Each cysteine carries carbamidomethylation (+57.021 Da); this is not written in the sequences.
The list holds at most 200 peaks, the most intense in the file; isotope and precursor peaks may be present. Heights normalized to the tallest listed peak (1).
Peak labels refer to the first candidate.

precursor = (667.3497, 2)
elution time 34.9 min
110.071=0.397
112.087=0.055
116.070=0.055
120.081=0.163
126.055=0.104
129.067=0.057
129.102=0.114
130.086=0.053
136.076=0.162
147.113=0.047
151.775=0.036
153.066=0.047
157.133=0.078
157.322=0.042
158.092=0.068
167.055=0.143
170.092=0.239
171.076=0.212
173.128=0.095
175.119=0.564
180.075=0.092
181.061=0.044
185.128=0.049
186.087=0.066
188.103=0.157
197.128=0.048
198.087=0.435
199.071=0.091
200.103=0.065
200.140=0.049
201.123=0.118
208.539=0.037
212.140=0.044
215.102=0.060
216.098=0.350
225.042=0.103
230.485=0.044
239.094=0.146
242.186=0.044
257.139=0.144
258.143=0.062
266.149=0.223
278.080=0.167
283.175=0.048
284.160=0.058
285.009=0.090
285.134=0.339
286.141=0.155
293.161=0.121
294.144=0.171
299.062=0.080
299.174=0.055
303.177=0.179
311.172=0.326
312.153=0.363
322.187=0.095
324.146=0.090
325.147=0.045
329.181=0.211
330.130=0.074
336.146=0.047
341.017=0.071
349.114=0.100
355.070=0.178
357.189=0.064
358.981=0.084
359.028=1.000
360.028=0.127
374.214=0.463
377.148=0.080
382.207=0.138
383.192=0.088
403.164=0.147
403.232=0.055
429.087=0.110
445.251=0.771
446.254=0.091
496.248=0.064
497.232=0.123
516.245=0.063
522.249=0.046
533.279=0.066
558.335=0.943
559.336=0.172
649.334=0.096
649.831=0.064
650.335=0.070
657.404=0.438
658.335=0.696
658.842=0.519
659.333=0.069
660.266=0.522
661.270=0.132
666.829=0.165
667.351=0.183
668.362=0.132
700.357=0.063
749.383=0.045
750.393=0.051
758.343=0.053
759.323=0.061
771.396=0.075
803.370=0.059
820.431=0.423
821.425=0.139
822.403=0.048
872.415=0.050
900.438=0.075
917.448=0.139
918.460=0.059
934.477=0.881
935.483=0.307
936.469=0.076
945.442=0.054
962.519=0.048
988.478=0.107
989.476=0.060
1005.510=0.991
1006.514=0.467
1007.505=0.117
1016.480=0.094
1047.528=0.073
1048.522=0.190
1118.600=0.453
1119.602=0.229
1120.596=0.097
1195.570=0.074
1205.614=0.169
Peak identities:
| m/z | ion |
|---|---|
| 1005.51 | y9 |
| 558.34 | y5 |
| 934.48 | y8 |
| 445.25 | y4 |
| 175.12 | y1 |
| 660.27 | b6-NH3 |
| 1006.51 | y9 M+1 |
| 374.21 | y3 |
| 1118.60 | y10 |
| 657.40 | y6 |
| 198.09 | b2-H2O |
| 820.43 | y7 |
| 312.15 | b3-NH3 |
| 216.10 | b2 |
| 311.17 | b3-H2O |
| 935.48 | y8 M+1 |
| 1119.60 | y10 M+1 |
| 329.18 | b3 |
| 667.35 | parent 2+ |
| 303.18 | y2 |
| 559.34 | y5 M+1 |
| 278.08 | internal-NM[Dioxidation] |
| 188.10 | a2 |
| 917.45 | y8-NH3 |
| 382.21 | b4-H2O |
| 661.27 | b6-NH3 M+1 |
| 497.23 | b5-NH3 |
| 201.12 | internal-SL |
| 988.48 | y9-NH3 |
| 349.11 | internal-ANM[Dioxidation] |
| 1120.60 | y10 M+2 |
| 173.13 | internal-SL-CO |
| 199.07 | b2-NH3 |
| 446.25 | y4 M+1 |
| 383.19 | b4-NH3 |
| 377.15 | internal-NM[Dioxidation]V |
| 157.13 | internal-LA-CO |
| 158.09 | y1-NH3 |
| 186.09 | internal-AN |
| 200.10 | internal-AQ |
| 357.19 | y3-NH3 |
| 496.25 | b5-H2O |
| 989.48 | y9-NH3 M+1 |
| 918.46 | y8-NH3 M+1 |
| 112.09 | imm(R-NH3) |
| 758.34 | b7-H2O |
| 872.42 | b8-NH3 |
| 185.13 | internal-LA |
Suggested sequence: QSLANM[Dioxidation]VLAAQR (very likely)
Share of listed intensity explained: 55% | Cleavages seen: 10 of 11 | Order taken from the database: Q1-S2

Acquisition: The sample was digested using trypsin. Tandem mass spectra were obtained on Q Exactive by means of HCD fragmentation.